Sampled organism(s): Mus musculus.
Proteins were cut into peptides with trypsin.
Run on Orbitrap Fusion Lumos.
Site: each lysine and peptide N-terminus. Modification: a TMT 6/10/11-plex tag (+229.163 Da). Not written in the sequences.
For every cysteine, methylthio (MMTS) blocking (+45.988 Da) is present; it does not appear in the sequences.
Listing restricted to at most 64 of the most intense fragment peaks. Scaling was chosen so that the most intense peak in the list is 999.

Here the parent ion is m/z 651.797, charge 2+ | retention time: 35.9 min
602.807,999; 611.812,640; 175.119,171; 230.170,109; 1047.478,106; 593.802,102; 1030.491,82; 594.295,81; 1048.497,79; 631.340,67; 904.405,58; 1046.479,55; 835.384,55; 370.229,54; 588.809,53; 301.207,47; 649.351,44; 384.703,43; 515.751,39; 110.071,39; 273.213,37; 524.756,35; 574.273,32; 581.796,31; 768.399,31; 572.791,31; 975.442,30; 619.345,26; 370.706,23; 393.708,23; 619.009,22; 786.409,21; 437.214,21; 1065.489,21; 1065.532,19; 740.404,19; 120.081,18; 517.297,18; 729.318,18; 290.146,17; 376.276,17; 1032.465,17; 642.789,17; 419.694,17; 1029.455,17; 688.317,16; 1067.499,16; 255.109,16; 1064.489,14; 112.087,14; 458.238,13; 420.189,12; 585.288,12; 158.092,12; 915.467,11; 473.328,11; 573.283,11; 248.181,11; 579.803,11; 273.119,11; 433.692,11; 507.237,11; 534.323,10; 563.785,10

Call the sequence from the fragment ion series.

The precursor ion at m/z 651.797 carries charge 2+, so its neutral mass is 1301.579 Da.

Reading the y ions from the C-terminus, with water plus a proton (19.018) as the start:
y1 175.119: +156.101 = R
y2 290.146: +115.027 = D
y3 437.214: +147.068 = F
y4 574.273: +137.059 = H
y5 688.317: +114.044 = N
y6 835.384: +147.067 = F
What remains between the final y ion and the whole peptide (MH+)? 467.20 = residues not identified by this step

From a start of one proton (1.007), the b ions read from the N-terminal end:
b1 301.207: +300.200 = A with the terminal +229.16
b(n) 729.318: +428.111 = residues not identified by this step

Between the cleavages of b 301.207 and y 835.384, by the precursor mass: 167.00 = S(+79.97)

So the match is AS[+79.9663]FNHFDR, and its mass works out to 1301.576 Da.

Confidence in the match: secure
Matched peaks: immonium H (110.071), immonium R-NH3 (112.087), immonium F (120.081), y1-NH3 (158.092), y1 (175.119), intact tag (230.170), y2-NH3 (273.119), a1 (273.213), y2 (290.146), b1 (301.207), b2-H3PO4 (370.229), b5-H3PO4^2+ (384.703), y3-NH3 (420.189), b5^2+ (433.692), y3 (437.214), b6-H3PO4^2+ (458.238), b7-H3PO4^2+ (515.751), b3-H3PO4 (517.297), y4 (574.273), parent-H3PO4^2+ (602.807), b4-H3PO4 (631.340), parent-H2O^2+ (642.789), y5 (688.317), b4 (729.318), b5-H3PO4 (768.399), y6 (835.384), y7-H3PO4 (904.405), b6-H3PO4 (915.467), b7-H3PO4 (1030.491)